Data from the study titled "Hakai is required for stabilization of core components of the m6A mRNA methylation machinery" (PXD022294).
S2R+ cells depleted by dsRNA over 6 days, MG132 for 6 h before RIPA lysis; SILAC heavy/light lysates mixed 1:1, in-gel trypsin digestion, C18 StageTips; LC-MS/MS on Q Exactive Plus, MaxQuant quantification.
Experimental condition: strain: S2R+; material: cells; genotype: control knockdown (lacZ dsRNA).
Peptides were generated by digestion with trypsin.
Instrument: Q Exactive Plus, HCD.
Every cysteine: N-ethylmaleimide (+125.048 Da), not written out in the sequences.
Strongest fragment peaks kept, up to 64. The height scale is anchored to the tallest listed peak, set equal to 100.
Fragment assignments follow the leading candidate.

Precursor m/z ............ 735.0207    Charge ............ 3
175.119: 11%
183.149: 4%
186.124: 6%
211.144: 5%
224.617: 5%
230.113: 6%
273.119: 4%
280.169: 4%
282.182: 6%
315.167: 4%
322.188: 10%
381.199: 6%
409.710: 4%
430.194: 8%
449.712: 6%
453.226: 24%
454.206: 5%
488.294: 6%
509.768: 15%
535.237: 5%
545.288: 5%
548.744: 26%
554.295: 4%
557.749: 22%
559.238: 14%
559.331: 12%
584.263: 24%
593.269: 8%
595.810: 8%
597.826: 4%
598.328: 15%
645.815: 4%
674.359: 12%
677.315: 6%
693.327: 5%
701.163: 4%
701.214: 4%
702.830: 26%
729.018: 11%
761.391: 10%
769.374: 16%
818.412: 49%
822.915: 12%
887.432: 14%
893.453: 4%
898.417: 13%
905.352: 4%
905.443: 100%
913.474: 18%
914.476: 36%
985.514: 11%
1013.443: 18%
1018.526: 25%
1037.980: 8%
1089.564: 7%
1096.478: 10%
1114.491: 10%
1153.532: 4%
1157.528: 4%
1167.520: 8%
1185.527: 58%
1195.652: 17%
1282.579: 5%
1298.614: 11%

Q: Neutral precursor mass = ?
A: Neutral mass: 2202.040 Da; formula: (m/z − 1.00728) × 3.

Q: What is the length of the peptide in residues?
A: A total of 21 residues.

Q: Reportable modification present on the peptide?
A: Modifications to report: none.

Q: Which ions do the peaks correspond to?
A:
905.44 y9
1185.53 b11
818.41 y8
548.74 b10-H2O^2
1018.53 y10
584.26 b11-H2O^2
453.23 y9^2
557.75 b10^2
1013.44 b9
769.37 b7
509.77 y10^2
887.43 y17^2
559.24 b5
898.42 b8
822.92 y16^2
559.33 y5
674.36 y6
1298.61 b12
729.02 parent-H2O^3
175.12 y1
1114.49 b10
761.39 y7
1096.48 b10-H2O
1037.98 y20^2
430.19 b4
593.27 b11^2
595.81 y12^2
1167.52 b11-H2O
1089.56 y11
449.71 b8^2
381.20 y7^2
488.29 y4
186.12 b2
693.33 b13^2
211.14 internal PL
545.29 y11^2
280.17 y5^2
183.15 internal PL-CO
1157.53 a11
315.17 b3
409.71 y8^2

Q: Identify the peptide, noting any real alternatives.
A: KGEDEPLEDTAISGSDAANKR (confident)